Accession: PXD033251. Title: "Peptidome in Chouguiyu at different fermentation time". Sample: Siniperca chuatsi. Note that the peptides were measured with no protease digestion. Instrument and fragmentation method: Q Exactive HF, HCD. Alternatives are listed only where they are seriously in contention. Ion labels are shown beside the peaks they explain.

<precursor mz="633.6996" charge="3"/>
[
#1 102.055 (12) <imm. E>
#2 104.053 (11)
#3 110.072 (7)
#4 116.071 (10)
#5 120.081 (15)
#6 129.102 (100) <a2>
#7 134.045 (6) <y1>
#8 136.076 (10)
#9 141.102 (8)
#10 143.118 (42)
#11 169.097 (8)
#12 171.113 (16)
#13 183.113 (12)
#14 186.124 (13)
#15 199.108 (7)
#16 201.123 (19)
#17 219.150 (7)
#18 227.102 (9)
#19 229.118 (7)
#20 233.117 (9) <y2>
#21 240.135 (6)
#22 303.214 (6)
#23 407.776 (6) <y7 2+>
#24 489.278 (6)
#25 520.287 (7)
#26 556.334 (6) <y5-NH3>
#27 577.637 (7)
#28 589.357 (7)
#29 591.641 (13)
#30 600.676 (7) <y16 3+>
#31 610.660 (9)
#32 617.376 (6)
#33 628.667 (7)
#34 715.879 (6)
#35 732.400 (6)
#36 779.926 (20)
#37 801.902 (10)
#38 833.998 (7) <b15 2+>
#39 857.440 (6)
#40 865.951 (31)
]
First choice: VGKADKEIEDLKIKVVD (60%)
Neutral mass: 1898.077 Da